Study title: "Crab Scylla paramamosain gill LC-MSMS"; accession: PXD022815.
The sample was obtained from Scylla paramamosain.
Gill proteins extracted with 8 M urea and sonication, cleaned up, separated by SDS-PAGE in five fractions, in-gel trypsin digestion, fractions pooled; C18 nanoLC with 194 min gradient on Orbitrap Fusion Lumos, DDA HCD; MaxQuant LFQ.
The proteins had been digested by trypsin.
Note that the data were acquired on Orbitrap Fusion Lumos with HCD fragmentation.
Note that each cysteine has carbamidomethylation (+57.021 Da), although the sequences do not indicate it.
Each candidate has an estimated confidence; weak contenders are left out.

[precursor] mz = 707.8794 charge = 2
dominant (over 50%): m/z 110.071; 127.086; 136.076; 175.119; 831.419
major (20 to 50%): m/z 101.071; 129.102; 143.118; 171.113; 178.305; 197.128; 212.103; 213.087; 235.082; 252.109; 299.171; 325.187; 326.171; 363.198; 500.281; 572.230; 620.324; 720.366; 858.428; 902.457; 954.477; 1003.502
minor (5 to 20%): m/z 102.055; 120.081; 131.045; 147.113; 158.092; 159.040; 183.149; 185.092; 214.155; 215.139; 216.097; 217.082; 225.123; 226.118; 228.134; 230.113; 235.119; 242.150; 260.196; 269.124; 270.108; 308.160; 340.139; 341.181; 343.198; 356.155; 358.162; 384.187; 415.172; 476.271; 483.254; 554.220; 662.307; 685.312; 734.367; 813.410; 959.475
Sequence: AVQLTAPNGSSEIK
Probability: 99%
Other contenders: nothing close
Molecular formula: C60H103N17O22
Calculated mass: 1413.7464 Da
Precursor mass error: -1.5 ppm
Explained intensity: 36%
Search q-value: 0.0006
Taxon: Scylla paramamosain
Explained peaks:
Q immonium	101.071
E immonium	102.055
y1-H2O	129.102
a2	143.118
y1	147.113
b2	171.113
y2	260.196
int. PNG	269.124
b3	299.171
int. QLT-H2O	325.187
int. QLT	343.198
int. PNGS	356.155
int. TAPN	384.187
y4	476.271
int. PNGSSE	572.230
y6	620.324
y7	734.367
y8-H2O	813.410
y8	831.419
y9	902.457
y10	1003.502